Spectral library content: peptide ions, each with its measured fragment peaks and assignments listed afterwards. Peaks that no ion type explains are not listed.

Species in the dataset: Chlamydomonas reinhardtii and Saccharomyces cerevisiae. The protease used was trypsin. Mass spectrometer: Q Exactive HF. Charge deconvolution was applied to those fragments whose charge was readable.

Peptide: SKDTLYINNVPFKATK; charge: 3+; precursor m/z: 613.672
pico m/z 691.416, int. 100 <y(6)>
pico m/z 129.102, int. 71 <y(1)-H2O>
pico m/z 136.076, int. 26 <imm. Y>
pico m/z 147.112, int. 19 <y(1)>
pico m/z 545.297, int. 17 <b(5)>
pico m/z 708.352, int. 17 <b(6)>
pico m/z 935.481, int. 11 <b(8)>
pico m/z 312.154, int. 11 <internal DTL-H2O>
pico m/z 444.263, int. 9 <internal PFKA>
pico m/z 130.087, int. 8 <y(1)-NH3>
pico m/z 346.211, int. 8 <y(6)++>
pico m/z 1049.532, int. 8 <b(9)>
pico m/z 330.164, int. 7 <internal DTL>
pico m/z 673.405, int. 7 <y(6)-H2O>
pico m/z 821.436, int. 7 <b(7)>
pico m/z 216.136, int. 6 <b(2)>
pico m/z 594.357, int. 6 <y(5)>
pico m/z 1018.574, int. 6 <y(9)>
pico m/z 373.223, int. 5 <internal PFK>
pico m/z 690.353, int. 5 <b(6)-H2O>
pico m/z 319.197, int. 5 <y(3)>
pico m/z 248.160, int. 4 <y(2)>
pico m/z 647.860, int. 4 <y(11)++>
pico m/z 493.227, int. 3 <internal DTLY>
pico m/z 342.174, int. 3 <internal INN>
pico m/z 790.486, int. 3 <y(7)>
pico m/z 468.251, int. 3 <b(8)++>
pico m/z 166.088, int. 3 <b(3)++>
Match confidence: confident

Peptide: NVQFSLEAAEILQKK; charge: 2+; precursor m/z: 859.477
pico m/z 1376.779, int. 100 <y(12)>
pico m/z 1229.713, int. 85 <y(11)>
pico m/z 186.124, int. 75 <a(2)>
pico m/z 342.177, int. 69 <b(3)>
pico m/z 1487.814, int. 44 <y(13)-NH3>
pico m/z 900.550, int. 41 <y(8)>
pico m/z 214.118, int. 37 <b(2)>
pico m/z 1504.832, int. 32 <y(13)>
pico m/z 1029.599, int. 30 <y(9)>
pico m/z 1142.683, int. 27 <y(10)>
pico m/z 516.350, int. 22 <y(4)>
pico m/z 829.509, int. 22 <y(7)>
pico m/z 489.247, int. 16 <b(4)>
pico m/z 403.267, int. 15 <y(3)>
pico m/z 275.208, int. 14 <y(2)>
pico m/z 752.924, int. 12 <y(13)++>
pico m/z 629.434, int. 11 <y(5)>
pico m/z 758.481, int. 10 <y(6)>
pico m/z 576.280, int. 10 <b(5)>
pico m/z 743.920, int. 8 <y(13)-H2O++>
pico m/z 801.388, int. 7 <b(7)-NH3>
Match confidence: confident